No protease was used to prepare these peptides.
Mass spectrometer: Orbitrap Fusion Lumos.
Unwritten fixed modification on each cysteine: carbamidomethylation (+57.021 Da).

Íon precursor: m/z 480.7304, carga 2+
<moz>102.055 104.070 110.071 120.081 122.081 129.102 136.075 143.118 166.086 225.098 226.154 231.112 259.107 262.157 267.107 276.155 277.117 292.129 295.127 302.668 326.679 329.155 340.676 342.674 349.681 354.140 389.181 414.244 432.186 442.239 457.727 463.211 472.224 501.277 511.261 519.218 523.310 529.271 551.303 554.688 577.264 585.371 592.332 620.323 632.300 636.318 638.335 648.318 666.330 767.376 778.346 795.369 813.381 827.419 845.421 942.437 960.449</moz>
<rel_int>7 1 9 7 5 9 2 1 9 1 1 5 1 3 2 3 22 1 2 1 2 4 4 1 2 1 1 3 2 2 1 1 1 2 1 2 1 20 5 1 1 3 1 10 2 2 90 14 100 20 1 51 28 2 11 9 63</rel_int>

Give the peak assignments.
- y1 +F, 166.086
- y2 +E, 295.127
- y3 +H, 432.186
- y4 +S, 519.218
- y5 +I, 632.300
- y7 +GR, 845.421
- b3 +DGR, 329.155
- b4 +I, 442.239
- b5 +S, 529.271
- b6 +H, 666.330
- b7 +E, 795.369
- y2-H2O, 277.117
- y7-H2O, 827.419
- b5-H2O, 511.261
- b6-H2O, 648.318
- b7-NH3, 778.346
- b7-H2O^2, 389.181
- a4, 414.244
- a5, 501.277
- a6, 638.335
- a7, 767.376
- prec, 960.449
- int(SH), 225.098
- int(HE), 267.107
- int(SHE), 354.140
- imm(E), 102.055
- imm(H), 110.071
- imm(F), 120.081

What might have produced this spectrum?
{"DGRISHEF": "99%"}